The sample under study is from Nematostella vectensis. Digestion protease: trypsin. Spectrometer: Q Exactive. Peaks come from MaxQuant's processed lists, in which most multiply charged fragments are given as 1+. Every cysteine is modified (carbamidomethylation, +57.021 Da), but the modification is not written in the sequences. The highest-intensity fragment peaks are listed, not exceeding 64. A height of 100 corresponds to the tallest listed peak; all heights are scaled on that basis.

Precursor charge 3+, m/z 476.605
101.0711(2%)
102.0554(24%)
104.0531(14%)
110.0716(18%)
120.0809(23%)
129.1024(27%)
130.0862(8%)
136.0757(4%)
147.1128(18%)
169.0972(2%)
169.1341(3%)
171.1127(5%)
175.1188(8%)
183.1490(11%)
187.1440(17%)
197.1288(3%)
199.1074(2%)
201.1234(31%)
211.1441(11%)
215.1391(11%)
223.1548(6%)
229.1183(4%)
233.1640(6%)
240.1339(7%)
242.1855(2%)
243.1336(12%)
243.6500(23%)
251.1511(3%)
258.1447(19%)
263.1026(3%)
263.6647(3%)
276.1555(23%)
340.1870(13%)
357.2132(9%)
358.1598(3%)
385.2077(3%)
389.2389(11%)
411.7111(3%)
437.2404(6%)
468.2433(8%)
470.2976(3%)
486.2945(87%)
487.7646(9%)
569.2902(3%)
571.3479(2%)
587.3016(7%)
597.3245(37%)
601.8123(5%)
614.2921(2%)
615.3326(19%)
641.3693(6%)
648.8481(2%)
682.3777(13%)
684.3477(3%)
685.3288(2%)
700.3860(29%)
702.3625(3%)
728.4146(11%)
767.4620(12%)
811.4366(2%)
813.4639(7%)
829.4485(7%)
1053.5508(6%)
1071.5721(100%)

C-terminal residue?
Lysine (K).

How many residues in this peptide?
The peptide is 12 residues long.

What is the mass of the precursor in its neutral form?
Applying (m/z − 1.00728) × 3 yields 1426.793 Da.

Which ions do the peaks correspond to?
486.2945: y4 | 597.3245: y5-18 | 201.1234: internal DL-28 | 700.3860: b6 | 129.1024: y1-18 | 102.0554: immonium E | 276.1555: y2 | 243.6500: y4^2 | 258.1447: y2-18 | 615.3326: y5 | 147.1128: y1 | 187.1440: internal TL-28 | 340.1870: b3-17 | 682.3777: b6-18 | 243.1336: internal LE | 728.4146: y6 | 183.1490: internal PL-28 | 211.1441: internal PL | 215.1391: internal TL | 389.2389: y3 | 357.2132: b3 | 130.0862: y1-17 | 813.4639: b7 | 229.1183: internal DL | 358.1598: internal DLE | 197.1288: internal TL-18 | 470.2976: b4 | 648.8481: y11-18^2 | 242.1855: b2

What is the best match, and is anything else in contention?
{"IKDLETLEPLEK": 0.99}